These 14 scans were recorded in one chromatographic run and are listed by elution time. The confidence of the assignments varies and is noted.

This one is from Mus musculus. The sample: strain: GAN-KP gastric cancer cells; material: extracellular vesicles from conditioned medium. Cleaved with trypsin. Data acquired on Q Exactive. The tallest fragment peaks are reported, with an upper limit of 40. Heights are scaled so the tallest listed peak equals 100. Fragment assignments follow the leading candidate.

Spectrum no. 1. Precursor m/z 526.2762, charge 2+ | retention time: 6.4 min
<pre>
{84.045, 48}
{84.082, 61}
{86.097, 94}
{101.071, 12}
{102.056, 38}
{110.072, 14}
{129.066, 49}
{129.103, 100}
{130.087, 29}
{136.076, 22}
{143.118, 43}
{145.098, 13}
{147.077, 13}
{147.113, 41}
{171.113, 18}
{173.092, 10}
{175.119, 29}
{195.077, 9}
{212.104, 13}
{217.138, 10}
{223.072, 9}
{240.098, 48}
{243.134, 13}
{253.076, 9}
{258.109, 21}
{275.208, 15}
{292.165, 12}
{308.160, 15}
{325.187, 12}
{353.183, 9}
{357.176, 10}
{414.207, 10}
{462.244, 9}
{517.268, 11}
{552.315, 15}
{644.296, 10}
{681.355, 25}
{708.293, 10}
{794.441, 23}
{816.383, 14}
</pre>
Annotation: 147.113: y1 +K | 275.208: y2 +K | 552.315: y4 +NY | 681.355: y5 +E | 794.441: y6 +I | 258.109: b2 +EQ | 129.103: y1-H2O | 130.087: y1-NH3 | 240.098: b2-H2O | 353.183: b3-H2O | 102.056: a1 | 517.268: precursor-H2O^2+ | 243.134: internal IE | 292.165: internal YK | 357.176: internal IEN | 84.045: imm E-H2O | 84.082: imm K-NH3 | 86.097: imm L/I | 101.071: imm Q | 136.076: imm Y
Rank 1: EQIENYKK (prob. 0.99)
Mods: none
Calculated mass: 1050.5346 Da
Mass error: +3.1 ppm
Organism: Mus musculus
Order not fixed by the main ion series: E1-Q2, N5-Y6

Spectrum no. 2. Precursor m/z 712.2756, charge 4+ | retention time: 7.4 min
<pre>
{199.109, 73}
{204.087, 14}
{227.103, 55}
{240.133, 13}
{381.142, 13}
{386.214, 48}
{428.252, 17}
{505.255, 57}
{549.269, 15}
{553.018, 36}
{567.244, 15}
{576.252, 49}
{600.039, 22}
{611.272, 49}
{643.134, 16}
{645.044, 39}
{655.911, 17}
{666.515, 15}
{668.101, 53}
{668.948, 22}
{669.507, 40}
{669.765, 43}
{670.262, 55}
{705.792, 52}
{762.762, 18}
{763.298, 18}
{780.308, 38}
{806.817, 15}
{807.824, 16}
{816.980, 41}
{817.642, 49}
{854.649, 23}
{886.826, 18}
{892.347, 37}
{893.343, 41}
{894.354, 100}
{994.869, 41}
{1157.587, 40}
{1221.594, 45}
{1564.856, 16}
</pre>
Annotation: 505.255: y4 | 780.308: y6 +C[+57.0215]D | 894.354: y7 +N | 576.252: y9^2+ +EK | 705.792: y12^2+ +GSD | 763.298: y13^2+ +D | 806.817: y14^2+ +S | 886.826: y15^2+ +C[+57.0215] | 994.869: y17^2+ +TD | 816.980: y21^3+ | 892.347: y23^3+ +PE | 669.507: y23^4+ | 567.244: y9-H2O^2+ | 381.142: b4-NH3
Rank 1: GNPEC[+57.0215]DGKTDC[+57.0215]SDGSDEKNC[+57.0215]DC[+57.0215]GLR (prob. 0.90)
Mods: carbamidomethylation on C5, carbamidomethylation on C11, carbamidomethylation on C20 and carbamidomethylation on C22
Calculated mass: 2845.0644 Da
Mass error: +3.1 ppm
Organism: Mus musculus
Order not fixed by the main ion series: G1-N2, P3-E4, C5-K8, T9-D10, G14-D16, E17-K18, C20-D21, C22-R25

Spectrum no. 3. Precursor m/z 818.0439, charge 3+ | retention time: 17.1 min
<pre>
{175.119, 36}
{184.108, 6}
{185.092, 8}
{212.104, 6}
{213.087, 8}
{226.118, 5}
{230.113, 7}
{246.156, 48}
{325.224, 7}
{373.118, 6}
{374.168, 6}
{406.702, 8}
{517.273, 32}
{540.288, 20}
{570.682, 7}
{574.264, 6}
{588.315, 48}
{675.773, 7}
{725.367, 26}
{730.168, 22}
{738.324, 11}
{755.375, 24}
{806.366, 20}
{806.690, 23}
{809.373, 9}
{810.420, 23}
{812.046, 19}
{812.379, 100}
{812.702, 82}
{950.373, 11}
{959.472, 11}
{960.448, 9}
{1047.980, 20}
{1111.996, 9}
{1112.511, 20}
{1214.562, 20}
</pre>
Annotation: 175.119: y1 +R | 246.156: y2 +A | 517.273: y5 +AAE | 588.315: y6 +A | 725.367: y7 +H | 406.702: y8^2+ +S | 959.472: y9 +F | 1111.996: y20^2+ | 230.113: b2 +QT | 212.104: b2-H2O | 213.087: b2-NH3 | 738.324: b13-H2O^2+ | 812.046: precursor-H2O^3+ | 812.379: precursor-NH3^3+ | 185.092: internal PS
Rank 1: QTEGTYRPSSEEQFSHAAAEAR (prob. 0.90)
Mods: none
Calculated mass: 2451.1051 Da
Mass error: +1.9 ppm
Organism: Mus musculus
Order not fixed by the main ion series: Q1-T2, E3-Q13, A18-E20

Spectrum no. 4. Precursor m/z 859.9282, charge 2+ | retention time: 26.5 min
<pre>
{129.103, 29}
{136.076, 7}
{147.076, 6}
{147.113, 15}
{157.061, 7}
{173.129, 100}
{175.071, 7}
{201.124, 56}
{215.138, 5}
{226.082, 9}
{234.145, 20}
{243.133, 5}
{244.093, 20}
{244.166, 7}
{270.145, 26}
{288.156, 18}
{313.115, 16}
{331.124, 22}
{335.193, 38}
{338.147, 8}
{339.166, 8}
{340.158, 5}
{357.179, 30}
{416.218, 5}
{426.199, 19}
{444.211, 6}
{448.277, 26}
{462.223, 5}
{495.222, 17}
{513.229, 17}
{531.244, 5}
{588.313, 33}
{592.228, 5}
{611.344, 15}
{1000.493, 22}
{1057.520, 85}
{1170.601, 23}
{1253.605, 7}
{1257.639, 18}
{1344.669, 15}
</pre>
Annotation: 147.113: y1 +K | 234.145: y2 +S | 335.193: y3 +T | 448.277: y4 +L | 611.344: y5 +Y | 1000.493: y9 | 1057.520: y10 +G | 1170.601: y11 +I | 1257.639: y12 +S | 1344.669: y13 +S | 201.124: b2 +SL | 288.156: b3 +S | 462.223: b5 +SS | 129.103: y1-H2O | 270.145: b3-H2O | 357.179: b4-H2O | 444.211: b5-H2O | 531.244: b6-H2O | 173.129: a2 | 147.076: internal SS-CO | 157.061: internal SS-H2O | 175.071: internal SS | 215.138: internal LT | 136.076: imm Y
Rank 1: SLSSSSIGSNSTYLTSK (prob. 0.99)
Mods: none
Calculated mass: 1717.8370 Da
Mass error: +2.8 ppm
Organism: Mus musculus
Order not fixed by the main ion series: S1-L2, S9-T12

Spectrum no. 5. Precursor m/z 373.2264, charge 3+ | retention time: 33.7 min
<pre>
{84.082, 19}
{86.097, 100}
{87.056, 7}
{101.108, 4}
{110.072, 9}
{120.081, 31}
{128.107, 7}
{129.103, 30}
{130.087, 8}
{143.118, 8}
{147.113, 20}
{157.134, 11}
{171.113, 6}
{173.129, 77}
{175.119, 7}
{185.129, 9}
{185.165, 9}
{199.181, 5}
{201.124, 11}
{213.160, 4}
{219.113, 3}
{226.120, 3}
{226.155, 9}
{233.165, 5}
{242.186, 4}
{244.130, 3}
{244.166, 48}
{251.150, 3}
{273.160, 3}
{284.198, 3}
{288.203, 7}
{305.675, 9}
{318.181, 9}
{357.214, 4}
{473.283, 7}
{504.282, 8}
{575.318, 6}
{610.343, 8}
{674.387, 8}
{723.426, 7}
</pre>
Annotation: 147.113: y1 +K | 244.166: y2 +P | 201.124: b2 +SI | 129.103: y1-H2O | 130.087: y1-NH3 | 226.155: y2-H2O | 173.129: a2 | 143.118: internal VA-CO | 171.113: internal VA | 185.165: internal IV-CO | 213.160: internal IV | 219.113: internal AF | 242.186: internal LK | 244.130: internal KD | 284.198: internal IVA | 318.181: internal VAF | 357.214: internal LKD | 504.282: internal FLKD | 84.082: imm K-NH3 | 86.097: imm L/I | 101.108: imm K | 120.081: imm F
Rank 1: SIVAFLKDPK (prob. 0.90)
Mods: none
Calculated mass: 1116.6543 Da
Mass error: +2.7 ppm
Organism: Mus musculus
Order not fixed by the main ion series: S1-I2, V3-D8

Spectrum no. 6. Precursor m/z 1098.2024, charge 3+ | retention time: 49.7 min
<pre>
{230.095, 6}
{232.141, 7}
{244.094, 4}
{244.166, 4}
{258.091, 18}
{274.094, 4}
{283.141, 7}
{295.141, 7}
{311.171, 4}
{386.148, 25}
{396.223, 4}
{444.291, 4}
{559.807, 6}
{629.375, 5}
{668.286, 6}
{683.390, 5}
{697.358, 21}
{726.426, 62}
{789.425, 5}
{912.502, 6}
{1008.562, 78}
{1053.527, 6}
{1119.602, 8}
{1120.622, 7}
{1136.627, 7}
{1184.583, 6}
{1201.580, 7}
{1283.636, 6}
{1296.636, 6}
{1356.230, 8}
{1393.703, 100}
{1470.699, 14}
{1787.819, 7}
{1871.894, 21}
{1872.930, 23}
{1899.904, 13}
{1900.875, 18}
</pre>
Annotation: 232.141: y2 +GR | 444.291: y4 +LV | 629.375: y6 +GQ | 726.426: y7 +P | 1008.562: y10 +PGQ | 1136.627: y11 +Q | 1296.636: y12 +C[+57.0215] | 1393.703: y13 +P | 697.358: y13^2+ | 1201.580: b10 | 1470.699: b13 +GPD | 1899.904: b17 | 1119.602: y11-NH3 | 1184.583: b10-NH3 | 1871.894: a17 | 230.095: internal PC[+57.0215]-CO | 244.094: internal NE | 258.091: internal PC[+57.0215] | 283.141: internal QPG | 386.148: internal PC[+57.0215]Q | 396.223: internal PGQL | 668.286: internal PC[+57.0215]QPGQ
Rank 1: VNEDTMELIRGPDGVC[+57.0215]IPC[+57.0215]QPGQPGQLVGR (prob. 0.90)
Mods: carbamidomethylation on C16 and carbamidomethylation on C19
Calculated mass: 3291.5799 Da
Mass error: +1.7 ppm
Organism: Mus musculus
Order not fixed by the main ion series: V1-R10, G11-D13, G14-I17, P21-Q23, G25-Q26, L27-V28, G29-R30

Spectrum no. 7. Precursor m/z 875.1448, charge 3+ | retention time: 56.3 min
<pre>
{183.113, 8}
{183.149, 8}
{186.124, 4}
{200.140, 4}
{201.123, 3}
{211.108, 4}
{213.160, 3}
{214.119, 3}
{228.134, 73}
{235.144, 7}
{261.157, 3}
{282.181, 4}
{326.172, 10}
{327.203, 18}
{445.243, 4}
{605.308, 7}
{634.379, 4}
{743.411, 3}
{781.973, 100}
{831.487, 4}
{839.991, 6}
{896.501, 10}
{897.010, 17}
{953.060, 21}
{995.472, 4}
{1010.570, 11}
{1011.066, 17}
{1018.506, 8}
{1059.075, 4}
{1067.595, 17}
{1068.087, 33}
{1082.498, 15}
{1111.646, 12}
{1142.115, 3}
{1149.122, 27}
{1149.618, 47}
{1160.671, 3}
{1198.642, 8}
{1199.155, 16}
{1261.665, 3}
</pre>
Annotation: 1111.646: y10 | 634.379: y11^2+ +R | 781.973: y14^2+ +PVV | 896.501: y16^2+ +ND | 953.060: y17^2+ +L | 1010.570: y18^2+ +D | 1067.595: y19^2+ +N | 1149.122: y20^2+ +Y | 1198.642: y21^2+ +V | 228.134: b2 +IN | 327.203: b3 +V | 1059.075: y19-NH3^2+ | 211.108: b2-NH3 | 200.140: a2 | 186.124: internal NV-CO | 214.119: internal NV | 897.010: y16^2+ isotope | 1011.066: y18^2+ isotope | 1149.618: y20^2+ isotope
Rank 1: INVYNDLNDPVVRPLGSENLLLR (prob. 0.90)
Mods: none
Calculated mass: 2622.4129 Da
Mass error: -0.1 ppm
Order not fixed by the main ion series: I1-N2, N8-D9, P10-V12, P14-R23

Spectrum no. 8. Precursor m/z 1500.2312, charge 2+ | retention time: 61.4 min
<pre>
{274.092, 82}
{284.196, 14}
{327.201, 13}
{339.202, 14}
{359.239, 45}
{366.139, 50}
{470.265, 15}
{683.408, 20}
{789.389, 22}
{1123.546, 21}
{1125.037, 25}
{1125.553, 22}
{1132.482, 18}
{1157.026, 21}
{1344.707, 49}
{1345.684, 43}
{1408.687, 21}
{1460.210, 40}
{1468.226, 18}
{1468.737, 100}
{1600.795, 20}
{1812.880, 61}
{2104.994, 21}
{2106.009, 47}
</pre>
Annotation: 359.239: y3 +LAR | 789.389: y6 +WED | 1408.687: y11 | 284.196: b3 +AIV | 1123.546: b11 | 1600.795: y13-CH4SO | 1812.880: y15-CH4SO | 1468.226: precursor-CH4SO^2+
Rank 1: AIVFQEGPGSHPDQQPYIM[+15.9949]VWEDLAR (prob. 0.60)

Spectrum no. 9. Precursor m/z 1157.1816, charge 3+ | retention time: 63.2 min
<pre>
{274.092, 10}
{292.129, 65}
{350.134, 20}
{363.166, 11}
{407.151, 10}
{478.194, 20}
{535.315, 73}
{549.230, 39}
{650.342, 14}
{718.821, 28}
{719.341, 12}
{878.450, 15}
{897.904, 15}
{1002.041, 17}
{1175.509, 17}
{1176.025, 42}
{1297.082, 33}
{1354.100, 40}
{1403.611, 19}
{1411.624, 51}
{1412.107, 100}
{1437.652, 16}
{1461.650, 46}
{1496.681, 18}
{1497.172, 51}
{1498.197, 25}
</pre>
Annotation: 535.315: y4 | 650.342: y5 +D | 878.450: y7 +ID | 718.821: y12^2+ | 1175.509: y20^2+ | 1354.100: y23^2+ +DEI | 1411.624: y24^2+ +D | 1496.681: y26^2+ +AV | 350.134: b3 +ADY | 478.194: b4 +Q | 549.230: b5 +A | 292.129: internal YQ | 363.166: internal YQA | 1497.172: y26^2+ isotope
Rank 1: ADYQAVDDEIEANIEEIDANEEDIDDGFRR (prob. 0.90)
Mods: none
Calculated mass: 3468.5077 Da
Mass error: +4.4 ppm
Order not fixed by the main ion series: A1-Y3, D8-I10, E11-D18, A19-D23, I24-D25, G27-R30

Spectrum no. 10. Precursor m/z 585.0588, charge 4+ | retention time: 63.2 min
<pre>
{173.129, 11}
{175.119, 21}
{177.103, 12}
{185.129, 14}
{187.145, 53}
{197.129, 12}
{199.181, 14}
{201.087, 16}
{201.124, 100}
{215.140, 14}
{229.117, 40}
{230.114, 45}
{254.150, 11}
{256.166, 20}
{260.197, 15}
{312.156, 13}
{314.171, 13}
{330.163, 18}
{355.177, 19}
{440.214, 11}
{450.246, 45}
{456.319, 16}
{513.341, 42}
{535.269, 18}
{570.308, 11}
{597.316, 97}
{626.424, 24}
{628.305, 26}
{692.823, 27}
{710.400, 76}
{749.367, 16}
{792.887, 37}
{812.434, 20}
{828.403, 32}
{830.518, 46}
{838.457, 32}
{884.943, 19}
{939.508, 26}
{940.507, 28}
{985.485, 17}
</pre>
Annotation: 175.119: y1 +R | 535.269: y8^2+ | 628.305: y10^2+ +AD | 692.823: y11^2+ +E | 749.367: y12^2+ +L | 792.887: y13^2+ +S | 828.403: y14^2+ +A | 884.943: y15^2+ +L | 256.166: b3 +AAL
Rank 1: AALLAELASLEADALREHC[+57.0215]QR (prob. 0.90)
Mods: carbamidomethylation on C19
Calculated mass: 2336.1907 Da
Mass error: +6.6 ppm
Organism: Mus musculus
Order not fixed by the main ion series: A1-L3, L4-E6, A12-D13, A14-Q20
Likely co-fragmented peptide: TIDKPAWLGFLGPVIK [z=3] - 215.140: b2 | 260.197: y2 | 456.319: y4 | 513.341: y5 | 626.424: y6 | 812.434: b7 | 830.518: y8

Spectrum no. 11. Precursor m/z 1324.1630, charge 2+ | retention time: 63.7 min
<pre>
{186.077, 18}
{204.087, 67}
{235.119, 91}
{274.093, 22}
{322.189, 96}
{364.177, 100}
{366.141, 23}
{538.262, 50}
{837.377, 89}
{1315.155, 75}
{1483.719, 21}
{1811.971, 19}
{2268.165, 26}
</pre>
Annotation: 322.189: y2 +FR | 538.262: y4 +TD | 837.377: y7 +PSD | 235.119: b2 +HP | 364.177: b3-H2O | 1315.155: precursor-H2O^2+
Rank 1: HPFASVVAQEVFQSGIIPSDTDFR (prob. 0.60)

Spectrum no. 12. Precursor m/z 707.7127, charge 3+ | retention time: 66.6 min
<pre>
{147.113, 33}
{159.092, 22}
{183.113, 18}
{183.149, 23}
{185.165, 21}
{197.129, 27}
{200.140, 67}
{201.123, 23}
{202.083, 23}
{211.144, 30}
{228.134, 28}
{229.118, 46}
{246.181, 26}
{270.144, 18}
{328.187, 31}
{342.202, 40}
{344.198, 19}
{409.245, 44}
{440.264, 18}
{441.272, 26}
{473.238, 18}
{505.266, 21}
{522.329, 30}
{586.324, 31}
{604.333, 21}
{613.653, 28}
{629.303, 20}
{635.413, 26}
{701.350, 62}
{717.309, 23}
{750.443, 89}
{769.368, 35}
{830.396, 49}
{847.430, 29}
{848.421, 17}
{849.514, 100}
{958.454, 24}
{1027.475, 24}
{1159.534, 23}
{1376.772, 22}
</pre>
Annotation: 147.113: y1 +K | 246.181: y2 +V | 409.245: y3 +Y | 522.329: y4 +L | 635.413: y5 +I | 750.443: y6 +D | 849.514: y7 +V | 211.144: b2 +IP | 586.324: b5 +VFE | 701.350: b6 +D | 830.396: b7 +E | 958.454: b8 +Q | 1159.534: b10 +SN | 1027.475: b9-H2O | 183.149: a2 | 197.129: internal PV | 200.140: internal NI-CO | 201.123: internal DI-CO | 202.083: internal SN | 228.134: internal NI | 229.118: internal DI | 328.187: internal IVD | 342.202: internal DIL | 344.198: internal PVF | 441.272: internal IVDI | 473.238: internal PVFE | 505.266: internal DILY | 717.309: internal PVFEDE
Rank 1: IPVFEDEQSNIVDILYVK (prob. 0.98)
Mods: none
Calculated mass: 2120.1041 Da
Mass error: +5.7 ppm
Organism: Mus musculus
Order not fixed by the main ion series: I1-P2, V3-E5, S9-N10

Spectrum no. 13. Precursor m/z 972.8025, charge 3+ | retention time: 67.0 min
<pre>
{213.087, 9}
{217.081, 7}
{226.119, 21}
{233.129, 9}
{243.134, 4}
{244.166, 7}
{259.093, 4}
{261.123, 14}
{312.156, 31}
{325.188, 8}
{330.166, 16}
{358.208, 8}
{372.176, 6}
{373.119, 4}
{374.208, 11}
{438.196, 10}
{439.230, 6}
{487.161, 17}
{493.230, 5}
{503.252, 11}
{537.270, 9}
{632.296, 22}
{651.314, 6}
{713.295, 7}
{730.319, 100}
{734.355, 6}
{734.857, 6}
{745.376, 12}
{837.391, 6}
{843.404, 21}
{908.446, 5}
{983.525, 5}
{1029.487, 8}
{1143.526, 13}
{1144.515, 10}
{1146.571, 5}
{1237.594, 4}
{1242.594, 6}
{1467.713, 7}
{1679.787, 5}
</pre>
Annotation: 244.166: y2 +PK | 358.208: y3 +N | 730.319: y6 +PC[+57.0215]D | 843.404: y7 +I | 1029.487: y8 +W | 1143.526: y9 +N | 1242.594: y10 +V | 1467.713: y12 +PQ | 734.355: y12^2+ | 1679.787: y14 +PD | 217.081: b2 +DT | 330.166: b3 +I | 493.230: b4 +Y | 1237.594: b10 | 713.295: y6-NH3 | 312.156: b3-H2O | 213.087: internal PD | 226.119: internal PQ | 233.129: internal YP-CO | 243.134: internal LE | 259.093: internal EE | 261.123: internal YP | 325.188: internal PQV | 372.176: internal LEE | 373.119: internal PC[+57.0215]D | 374.208: internal IYP | 438.196: internal PDPQ | 439.230: internal PQVN | 487.161: internal PC[+57.0215]DN | 503.252: internal PYLE | 537.270: internal IYPY | 632.296: internal PYLEE | 651.314: internal PDPQVN | 745.376: internal PYLEEI | 734.857: y12^2+ isotope
Rank 1: DTIYPYLEEIPDPQVNWIPC[+57.0215]DNPK (prob. 0.99)
Mods: carbamidomethylation on C20
Calculated mass: 2915.3688 Da
Mass error: +5.8 ppm
Organism: Mus musculus
Order not fixed by the main ion series: D1-T2, P5-I10, P11-D12, P13-Q14, P19-D21, P23-K24

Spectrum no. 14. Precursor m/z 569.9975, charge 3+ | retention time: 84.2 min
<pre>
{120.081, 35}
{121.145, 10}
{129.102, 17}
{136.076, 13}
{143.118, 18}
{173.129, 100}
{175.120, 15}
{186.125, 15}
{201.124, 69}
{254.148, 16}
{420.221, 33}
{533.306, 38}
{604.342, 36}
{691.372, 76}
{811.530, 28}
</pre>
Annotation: 175.120: y1 +R | 420.221: y4 +SAS | 533.306: y5 +I | 604.342: y6 +A | 691.372: y7 +S | 201.124: b2 +TV | 173.129: a2 | 120.081: imm F
Rank 1: TVLASVFSVLSAISASR (prob. 0.90)
Mods: none
Calculated mass: 1706.9567 Da
Mass error: +8.2 ppm
Organism: Mus musculus
Order not fixed by the main ion series: T1-V2, L3-L10, S14-S16